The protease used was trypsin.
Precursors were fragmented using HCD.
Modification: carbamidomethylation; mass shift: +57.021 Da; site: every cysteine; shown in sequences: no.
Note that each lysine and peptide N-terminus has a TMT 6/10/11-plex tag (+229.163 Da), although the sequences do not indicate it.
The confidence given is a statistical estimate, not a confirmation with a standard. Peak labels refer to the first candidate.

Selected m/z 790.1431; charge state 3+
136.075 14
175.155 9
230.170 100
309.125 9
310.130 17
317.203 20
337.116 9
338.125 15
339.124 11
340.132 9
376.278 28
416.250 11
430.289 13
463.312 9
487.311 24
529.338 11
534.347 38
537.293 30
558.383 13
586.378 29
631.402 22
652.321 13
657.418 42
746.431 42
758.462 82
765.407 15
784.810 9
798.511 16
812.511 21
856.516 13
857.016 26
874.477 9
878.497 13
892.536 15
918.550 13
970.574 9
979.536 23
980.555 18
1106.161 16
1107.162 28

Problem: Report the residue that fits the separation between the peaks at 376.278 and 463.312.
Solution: The residue mass of serine (S) is 87.032, which matches the gap of 87.034.

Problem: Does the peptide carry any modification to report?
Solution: Negative.

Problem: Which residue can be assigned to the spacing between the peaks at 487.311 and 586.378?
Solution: The gap is 99.067, which matches valine (V), residue mass 99.068.

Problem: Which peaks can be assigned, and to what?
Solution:
y1 +K 376.278
y2 +S 463.312
y3 +A 534.347
y5 +PD 746.431
y12 2+ 856.516
b1 +S 317.203
b2 +L 430.289
b3 +G 487.311
b4 +V 586.378
b5 +A 657.418
a4 558.383
tag ion 230.170

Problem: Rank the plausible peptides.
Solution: SLGVAPLLGNNKPDASK
Match confidence: 99%
Alternatives: n/a